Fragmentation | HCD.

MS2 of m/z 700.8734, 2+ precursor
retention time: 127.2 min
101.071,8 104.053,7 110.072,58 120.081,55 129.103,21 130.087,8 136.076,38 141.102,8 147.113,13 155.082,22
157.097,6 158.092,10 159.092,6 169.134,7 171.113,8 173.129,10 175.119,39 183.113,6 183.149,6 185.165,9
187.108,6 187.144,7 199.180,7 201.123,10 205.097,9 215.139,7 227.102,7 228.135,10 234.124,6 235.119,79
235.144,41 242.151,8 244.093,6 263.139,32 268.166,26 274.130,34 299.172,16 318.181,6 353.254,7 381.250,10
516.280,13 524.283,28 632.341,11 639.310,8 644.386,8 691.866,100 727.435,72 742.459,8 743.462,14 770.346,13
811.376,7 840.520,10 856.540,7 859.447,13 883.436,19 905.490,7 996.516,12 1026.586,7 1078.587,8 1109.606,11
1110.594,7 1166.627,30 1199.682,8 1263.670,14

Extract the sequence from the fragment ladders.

For the precursor at m/z 700.8734 in charge state 2+, the neutral mass is 1399.732 Da.

We read the y series from the C-terminus, starting from water plus a proton (19.018):
y1 175.119: +156.101 = R
y? 524.283: +349.164 = a stretch of undetermined residues
y? 639.310: +115.027 = D
y? 770.346: +131.036 = M
y? 883.436: +113.090 = L/I
y? 996.516: +113.080 = L/I
y? 1109.606: +113.090 = L/I
y? 1166.627: +57.021 = G
y? 1263.670: +97.043 = P
From the final y ion to the whole peptide (MH+): 137.07 = H

The steps fix HPGLLLMD<349.164>R, where a mass stands for residues that they leave open. I and L are not distinguished.

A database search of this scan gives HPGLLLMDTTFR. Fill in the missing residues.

349.164 Da is TTF, whose residues add up to 349.164.
Calculated mass 1399.728 Da; observed 1399.732 Da.

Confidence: 99%
Peak assignments: 691.866: parent-H2O++ | 235.119: b2+ | 110.072: imm(H) | 120.081: imm(F) | 175.119: y1+ | 274.130: b3-H2O+ | 1166.627: y10+ | 524.283: y4+ | 268.166: int. PGL | 155.082: int. PG | 883.436: y7+ | 1263.670: y11+ | 770.346: y6+ | 859.447: b8-H2O+ | 996.516: y8+ | 632.341: y11++ | 1109.606: y9+ | 158.092: y1-NH3+ | 381.250: int. PGLL | 639.310: y5+ | 171.113: int. GL | 104.053: imm(M)